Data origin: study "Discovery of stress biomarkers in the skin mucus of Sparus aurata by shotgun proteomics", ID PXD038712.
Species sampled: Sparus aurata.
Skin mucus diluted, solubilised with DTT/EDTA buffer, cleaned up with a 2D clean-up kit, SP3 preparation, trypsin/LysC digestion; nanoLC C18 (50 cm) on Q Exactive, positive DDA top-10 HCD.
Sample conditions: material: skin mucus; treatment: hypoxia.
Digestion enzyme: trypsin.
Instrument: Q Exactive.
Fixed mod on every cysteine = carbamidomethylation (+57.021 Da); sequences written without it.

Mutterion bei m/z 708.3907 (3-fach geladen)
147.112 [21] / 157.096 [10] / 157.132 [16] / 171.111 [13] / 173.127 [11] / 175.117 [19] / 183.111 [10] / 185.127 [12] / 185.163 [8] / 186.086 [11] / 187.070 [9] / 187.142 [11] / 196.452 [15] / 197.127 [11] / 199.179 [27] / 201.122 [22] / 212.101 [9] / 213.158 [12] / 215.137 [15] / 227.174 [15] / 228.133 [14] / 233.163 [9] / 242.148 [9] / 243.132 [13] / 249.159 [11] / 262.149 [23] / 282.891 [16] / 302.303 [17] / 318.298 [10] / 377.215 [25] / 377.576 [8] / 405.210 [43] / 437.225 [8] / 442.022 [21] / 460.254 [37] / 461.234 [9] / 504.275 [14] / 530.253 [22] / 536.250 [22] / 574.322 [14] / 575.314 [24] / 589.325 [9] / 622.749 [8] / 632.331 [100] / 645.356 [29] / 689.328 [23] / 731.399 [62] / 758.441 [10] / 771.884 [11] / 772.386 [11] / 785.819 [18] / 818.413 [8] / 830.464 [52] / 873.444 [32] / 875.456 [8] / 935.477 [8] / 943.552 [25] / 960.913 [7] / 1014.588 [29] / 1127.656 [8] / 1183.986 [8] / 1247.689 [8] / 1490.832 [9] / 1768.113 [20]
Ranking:
1. (pyro)-QPVPMPSYLIAIVVGALESR: very strong
Modified residues: cyclisation to pyroglutamate on the N-terminus
Molecular formula: C98H159N23O27S
Protein match: Leukotriene A(4) hydrolase (LTA4H, A0A671UCF5)
Position in protein: 191-210
Species: Sparus aurata
Precursor neutral mass: 2122.150 Da
Order not fixed by the main ion series: Q1-P4, S7-I10, L17-E18
Explained peaks:
147.112 [21] unassigned / 157.096 [10] unassigned / 157.132 [16] unassigned / 171.111 [13] unassigned / 173.127 [11] unassigned / 175.117 [19] y1 / 183.111 [10] unassigned / 185.127 [12] unassigned / 185.163 [8] unassigned / 186.086 [11] unassigned / 187.070 [9] unassigned / 187.142 [11] unassigned / 196.452 [15] unassigned / 197.127 [11] unassigned / 199.179 [27] unassigned / 201.122 [22] unassigned / 212.101 [9] unassigned / 213.158 [12] unassigned / 215.137 [15] unassigned / 227.174 [15] unassigned / 228.133 [14] internal VGA / 233.163 [9] unassigned / 242.148 [9] internal GAL / 243.132 [13] unassigned / 249.159 [11] unassigned / 262.149 [23] y2 / 282.891 [16] unassigned / 302.303 [17] unassigned / 318.298 [10] unassigned / 377.215 [25] a4 / 377.576 [8] unassigned / 405.210 [43] b4 / 437.225 [8] unassigned / 442.022 [21] unassigned / 460.254 [37] unassigned / 461.234 [9] internal PSYL / 504.275 [14] y4 / 530.253 [22] unassigned / 536.250 [22] b5 / 574.322 [14] internal PSYLI / 575.314 [24] y5 / 589.325 [9] unassigned / 622.749 [8] unassigned / 632.331 [100] y6 / 645.356 [29] internal PSYLIA / 689.328 [23] internal PMPSYL / 731.399 [62] y7 / 758.441 [10] unassigned / 771.884 [11] unassigned / 772.386 [11] unassigned / 785.819 [18] unassigned / 818.413 [8] unassigned / 830.464 [52] y8 / 873.444 [32] unassigned / 875.456 [8] unassigned / 935.477 [8] unassigned / 943.552 [25] y9 / 960.913 [7] unassigned / 1014.588 [29] y10 / 1127.656 [8] unassigned / 1183.986 [8] unassigned / 1247.689 [8] unassigned / 1490.832 [9] y14 / 1768.113 [20] unassigned